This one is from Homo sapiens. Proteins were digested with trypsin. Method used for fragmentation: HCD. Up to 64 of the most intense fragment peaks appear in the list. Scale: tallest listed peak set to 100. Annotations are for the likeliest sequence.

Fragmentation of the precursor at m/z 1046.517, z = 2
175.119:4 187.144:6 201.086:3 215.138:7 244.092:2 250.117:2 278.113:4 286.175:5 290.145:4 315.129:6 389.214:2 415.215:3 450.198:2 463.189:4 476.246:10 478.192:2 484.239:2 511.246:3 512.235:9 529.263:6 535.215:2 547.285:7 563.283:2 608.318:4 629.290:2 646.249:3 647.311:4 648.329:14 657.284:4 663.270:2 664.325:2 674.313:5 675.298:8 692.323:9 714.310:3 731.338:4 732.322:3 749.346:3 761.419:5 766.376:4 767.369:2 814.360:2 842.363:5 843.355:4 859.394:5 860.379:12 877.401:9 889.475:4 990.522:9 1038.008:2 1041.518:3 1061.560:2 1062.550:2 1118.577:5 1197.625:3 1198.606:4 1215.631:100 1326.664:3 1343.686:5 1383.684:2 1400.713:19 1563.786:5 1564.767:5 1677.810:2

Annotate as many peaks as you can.
175.119 = y1, 290.145 = y2, 389.214 = y3, 476.246 = y4, 547.285 = y5, 648.329 = y6, 761.419 = y7, 889.475 = y8, 990.522 = y9, 1061.560 = y10, 1118.577 = y11, 1215.631 = y12, 608.318 = y12++, 1343.686 = y13, 1400.713 = y14, 1563.786 = y15, 1677.810 = y16, 215.138 = b2, 286.175 = b3, 415.215 = b4, 529.263 = b5, 692.323 = b6, 749.346 = b7, 877.401 = b8, 1197.625 = y12-H2O, 1198.606 = y12-NH3, 1326.664 = y13-NH3, 1383.684 = y14-NH3, 511.246 = b5-H2O, 512.235 = b5-NH3, 674.313 = b6-H2O, 675.298 = b6-NH3, 731.338 = b7-H2O, 732.322 = b7-NH3, 859.394 = b8-H2O, 860.379 = b8-NH3, 187.144 = a2, 664.325 = a6, 1038.008 = parent-NH3++, 201.086 = int(AE), 244.092 = int(EN), 250.117 = int(NY-CO), 278.113 = int(NY), 315.129 = int(AEN), 478.192 = int(AENY)

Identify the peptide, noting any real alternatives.
1. TLAENYGQPGATQITASVDR (confident)

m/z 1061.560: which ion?
m/z 1061.560 is identified as y10, representing the last 10 residues (ATQITASVDR), charge 1+.

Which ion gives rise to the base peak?
m/z 1215.631 is identified as y12, representing the last 12 residues (PGATQITASVDR), charge 1+.